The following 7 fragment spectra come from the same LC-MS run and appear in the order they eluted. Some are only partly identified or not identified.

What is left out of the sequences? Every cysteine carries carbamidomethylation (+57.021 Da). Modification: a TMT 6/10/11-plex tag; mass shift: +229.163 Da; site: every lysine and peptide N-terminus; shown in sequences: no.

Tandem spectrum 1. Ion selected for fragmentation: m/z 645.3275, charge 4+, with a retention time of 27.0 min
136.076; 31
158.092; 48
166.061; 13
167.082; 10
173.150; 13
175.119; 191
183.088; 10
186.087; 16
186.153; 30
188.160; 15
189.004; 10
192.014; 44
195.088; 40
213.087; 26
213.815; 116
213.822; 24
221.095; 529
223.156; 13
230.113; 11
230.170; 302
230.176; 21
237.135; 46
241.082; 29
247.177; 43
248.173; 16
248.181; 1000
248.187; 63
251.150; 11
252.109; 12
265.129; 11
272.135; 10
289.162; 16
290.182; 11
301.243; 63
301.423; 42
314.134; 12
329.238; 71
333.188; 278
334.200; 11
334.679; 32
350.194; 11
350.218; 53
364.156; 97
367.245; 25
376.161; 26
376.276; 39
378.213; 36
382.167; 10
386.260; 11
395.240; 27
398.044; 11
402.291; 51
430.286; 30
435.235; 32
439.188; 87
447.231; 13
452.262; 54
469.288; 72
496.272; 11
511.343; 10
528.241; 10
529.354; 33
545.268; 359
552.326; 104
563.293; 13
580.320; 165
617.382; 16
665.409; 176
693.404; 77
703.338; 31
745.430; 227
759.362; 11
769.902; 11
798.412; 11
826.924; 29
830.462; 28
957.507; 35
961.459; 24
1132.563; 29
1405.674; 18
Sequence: unidentified

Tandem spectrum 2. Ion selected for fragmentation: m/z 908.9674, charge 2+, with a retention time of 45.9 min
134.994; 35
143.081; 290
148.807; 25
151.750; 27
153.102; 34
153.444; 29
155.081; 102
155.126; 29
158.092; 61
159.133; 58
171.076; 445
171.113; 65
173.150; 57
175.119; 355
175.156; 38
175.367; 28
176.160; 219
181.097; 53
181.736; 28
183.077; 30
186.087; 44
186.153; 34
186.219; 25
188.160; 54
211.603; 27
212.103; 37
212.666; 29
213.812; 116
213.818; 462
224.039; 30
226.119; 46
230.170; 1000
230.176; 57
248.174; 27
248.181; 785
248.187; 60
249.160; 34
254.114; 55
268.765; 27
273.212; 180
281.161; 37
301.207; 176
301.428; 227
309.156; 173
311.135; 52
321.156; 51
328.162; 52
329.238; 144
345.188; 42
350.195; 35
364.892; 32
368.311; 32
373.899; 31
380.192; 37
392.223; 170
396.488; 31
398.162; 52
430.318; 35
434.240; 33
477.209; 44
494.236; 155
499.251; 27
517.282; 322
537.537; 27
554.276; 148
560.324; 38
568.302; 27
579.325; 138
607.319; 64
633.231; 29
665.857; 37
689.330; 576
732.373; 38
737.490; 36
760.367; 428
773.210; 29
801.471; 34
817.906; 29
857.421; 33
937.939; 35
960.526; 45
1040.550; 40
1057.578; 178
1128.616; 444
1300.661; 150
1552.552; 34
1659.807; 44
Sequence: ATDGDAPPNANILYR
Certainty: 0.55
Not ruled out: none in contention
Peak assignments: {"intact tag": 230.17, "b5": 689.33, "y10": 1128.62, "b6": 760.37, "y1": 175.12, "b3": 517.28, "a1": 273.21, "y9": 1057.58, "b1": 301.21, "internal PPN": 309.16, "internal PPNAN": 494.24, "y12": 1300.66, "internal PPNANI": 607.32, "y1-NH3": 158.09, "y2-NH3": 321.16, "y8": 960.53, "y9-NH3": 1040.55, "a6": 732.37, "internal APPN": 380.19, "b7": 857.42, "y3-NH3": 434.24}

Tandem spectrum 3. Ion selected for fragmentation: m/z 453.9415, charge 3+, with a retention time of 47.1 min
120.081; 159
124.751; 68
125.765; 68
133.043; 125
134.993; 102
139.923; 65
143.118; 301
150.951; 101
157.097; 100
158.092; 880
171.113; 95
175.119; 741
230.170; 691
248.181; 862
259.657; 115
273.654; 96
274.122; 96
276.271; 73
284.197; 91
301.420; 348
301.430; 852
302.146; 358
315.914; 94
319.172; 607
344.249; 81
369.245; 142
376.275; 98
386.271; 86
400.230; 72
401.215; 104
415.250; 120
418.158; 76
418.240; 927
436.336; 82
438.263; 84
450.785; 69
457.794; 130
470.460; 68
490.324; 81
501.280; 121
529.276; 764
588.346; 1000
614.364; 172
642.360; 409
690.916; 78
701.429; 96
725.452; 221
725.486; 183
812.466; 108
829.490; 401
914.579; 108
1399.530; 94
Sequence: RCLLGIVGSR
Certainty: 0.99
Not ruled out: none in contention
Chemical formula: C55[13C]4H107N18[15N]O15S; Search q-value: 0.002; Order not fixed by the main ion series: G8-S9
Peak assignments: {"y6": 588.35, "y4": 418.24, "y1-NH3": 158.09, "b2-NH3": 529.28, "y1": 175.12, "intact tag": 230.17, "y3": 319.17, "b3-NH3": 642.36, "b5": 829.49, "y3-NH3": 302.15, "internal LG-CO": 143.12, "imm. C(cam)": 133.04, "b5++": 415.25, "b5-NH3": 812.47, "y4-NH3": 401.22, "internal VG": 157.10, "b2++": 273.65, "internal CL": 274.12, "y7": 701.43, "internal LG": 171.11, "internal LLG": 284.20, "b1": 386.27, "y4-H2O": 400.23}

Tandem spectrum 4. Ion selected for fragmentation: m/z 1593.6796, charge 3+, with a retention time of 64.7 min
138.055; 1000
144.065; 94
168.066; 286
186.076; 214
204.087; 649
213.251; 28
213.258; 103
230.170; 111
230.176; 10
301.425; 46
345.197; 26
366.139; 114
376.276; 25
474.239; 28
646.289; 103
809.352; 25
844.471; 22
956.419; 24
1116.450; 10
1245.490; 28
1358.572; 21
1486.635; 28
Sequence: unidentified

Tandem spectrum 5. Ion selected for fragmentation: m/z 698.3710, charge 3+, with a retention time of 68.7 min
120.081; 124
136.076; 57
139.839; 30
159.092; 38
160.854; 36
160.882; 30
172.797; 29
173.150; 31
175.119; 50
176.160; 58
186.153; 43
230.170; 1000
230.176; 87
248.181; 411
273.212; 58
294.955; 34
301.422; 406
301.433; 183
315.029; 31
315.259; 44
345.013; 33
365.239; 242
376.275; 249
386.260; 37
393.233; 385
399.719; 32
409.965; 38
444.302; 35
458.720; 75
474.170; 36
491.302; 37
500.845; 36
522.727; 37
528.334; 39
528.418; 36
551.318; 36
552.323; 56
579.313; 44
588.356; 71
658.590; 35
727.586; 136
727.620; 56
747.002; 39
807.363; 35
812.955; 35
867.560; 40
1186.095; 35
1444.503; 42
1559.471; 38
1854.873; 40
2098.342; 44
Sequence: no reliable match

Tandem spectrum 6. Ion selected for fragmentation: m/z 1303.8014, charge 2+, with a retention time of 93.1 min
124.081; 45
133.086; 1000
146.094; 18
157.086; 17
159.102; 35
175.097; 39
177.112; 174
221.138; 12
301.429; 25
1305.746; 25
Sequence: none found

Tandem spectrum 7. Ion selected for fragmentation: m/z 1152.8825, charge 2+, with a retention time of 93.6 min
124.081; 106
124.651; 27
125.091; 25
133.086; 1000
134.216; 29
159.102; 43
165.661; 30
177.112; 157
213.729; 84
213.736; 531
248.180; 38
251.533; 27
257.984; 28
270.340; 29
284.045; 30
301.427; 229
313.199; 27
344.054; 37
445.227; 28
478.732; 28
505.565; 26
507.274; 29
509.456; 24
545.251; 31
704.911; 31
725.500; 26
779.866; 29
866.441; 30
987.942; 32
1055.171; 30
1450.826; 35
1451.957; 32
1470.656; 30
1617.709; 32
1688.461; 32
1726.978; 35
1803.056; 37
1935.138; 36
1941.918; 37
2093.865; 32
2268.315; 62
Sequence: not identified

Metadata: Sample source (organism): Mus musculus. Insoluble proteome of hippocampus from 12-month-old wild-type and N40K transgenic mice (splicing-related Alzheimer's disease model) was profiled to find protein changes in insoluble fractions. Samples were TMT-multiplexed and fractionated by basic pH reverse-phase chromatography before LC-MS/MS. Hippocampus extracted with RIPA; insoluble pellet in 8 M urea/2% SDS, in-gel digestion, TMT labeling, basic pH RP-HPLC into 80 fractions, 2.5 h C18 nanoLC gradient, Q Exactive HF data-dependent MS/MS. Sample details: run type: fraction series; material: hippocampus; time: 12 months of age; extract: RIPA-insoluble fraction (8 M urea, 2% SDS); tmt mix: wild type and N40K transgenic; fraction: 30. Proteolytic enzyme: trypsin. These are HCD spectra acquired on Q Exactive HF.